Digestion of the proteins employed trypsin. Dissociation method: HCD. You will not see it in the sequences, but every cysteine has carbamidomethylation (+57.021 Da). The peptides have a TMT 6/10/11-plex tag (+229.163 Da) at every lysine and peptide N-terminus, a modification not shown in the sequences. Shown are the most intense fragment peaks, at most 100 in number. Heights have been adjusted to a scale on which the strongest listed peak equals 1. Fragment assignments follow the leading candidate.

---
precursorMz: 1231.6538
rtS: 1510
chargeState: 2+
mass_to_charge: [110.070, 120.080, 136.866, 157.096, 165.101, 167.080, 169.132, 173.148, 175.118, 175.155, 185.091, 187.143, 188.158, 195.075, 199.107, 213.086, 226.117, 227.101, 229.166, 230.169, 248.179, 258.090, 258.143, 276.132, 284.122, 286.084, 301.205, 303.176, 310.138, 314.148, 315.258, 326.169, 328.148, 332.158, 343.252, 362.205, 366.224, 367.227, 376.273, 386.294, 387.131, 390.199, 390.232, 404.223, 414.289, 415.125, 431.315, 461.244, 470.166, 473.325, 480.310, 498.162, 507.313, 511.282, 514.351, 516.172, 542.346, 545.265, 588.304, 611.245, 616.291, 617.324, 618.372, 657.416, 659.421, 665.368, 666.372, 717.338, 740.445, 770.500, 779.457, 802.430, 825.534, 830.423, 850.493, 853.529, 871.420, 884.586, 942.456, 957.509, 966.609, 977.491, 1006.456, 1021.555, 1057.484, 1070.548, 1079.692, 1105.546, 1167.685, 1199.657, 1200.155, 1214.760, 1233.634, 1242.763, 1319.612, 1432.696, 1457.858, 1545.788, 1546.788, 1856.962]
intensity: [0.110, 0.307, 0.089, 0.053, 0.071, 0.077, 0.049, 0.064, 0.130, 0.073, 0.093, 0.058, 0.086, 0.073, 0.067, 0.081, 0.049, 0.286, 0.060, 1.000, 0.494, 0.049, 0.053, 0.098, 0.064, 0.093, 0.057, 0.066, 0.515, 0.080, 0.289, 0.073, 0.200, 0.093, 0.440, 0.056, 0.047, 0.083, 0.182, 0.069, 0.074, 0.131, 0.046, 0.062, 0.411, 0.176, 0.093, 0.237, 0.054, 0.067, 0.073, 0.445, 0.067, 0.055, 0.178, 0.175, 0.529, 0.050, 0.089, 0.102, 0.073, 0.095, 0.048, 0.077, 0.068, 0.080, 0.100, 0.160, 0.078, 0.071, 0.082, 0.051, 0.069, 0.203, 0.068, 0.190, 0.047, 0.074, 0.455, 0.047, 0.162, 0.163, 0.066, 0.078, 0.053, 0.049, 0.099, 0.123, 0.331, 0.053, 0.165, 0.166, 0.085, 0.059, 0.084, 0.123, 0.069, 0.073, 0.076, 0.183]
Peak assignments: 175.118 -> y(1) +R; 303.176 -> y(2) +Q; 404.223 -> y(3) +T; 1006.456 -> y(9); 343.252 -> b(1) +I; 414.289 -> b(2) +A; 542.346 -> b(3) +Q; 740.445 -> b(5) +PT; 853.529 -> b(6) +L; 966.609 -> b(7) +L; 1079.692 -> b(8) +L; 1242.763 -> b(9) +Y; 588.304 -> y(5)-CH4SO; 871.420 -> y(8)-CH4SO; 942.456 -> y(9)-CH4SO; 1057.484 -> y(10)-CH4SO; 1319.612 -> y(12)-CH4SO; 1432.696 -> y(13)-CH4SO; 1545.788 -> y(14)-CH4SO; 1856.962 -> y(17)-CH4SO; 315.258 -> a(1); 386.294 -> a(2); 514.351 -> a(3); 825.534 -> a(6); 1214.760 -> a(9); 1199.657 -> prec-CH4SO++; 226.117 -> AGP internal; 284.122 -> GPE internal; 310.138 -> PET-H2O internal; 328.148 -> PET internal; 230.169 -> tag ion; 1546.788 -> y(14)-CH4SO 13C
Peptide: IAQPTLLLYVDAGPETM(ox)TQR, probability 99%
Modified residues: oxidation on M17
Calculated mass: 2461.3090 Da
Precursor mass error: -6.5 ppm
Intensity explained: 45%
Precursor neutral mass: 2461.293 Da
Stretches of unproven order: P4-T5, V10-D11, A12-M17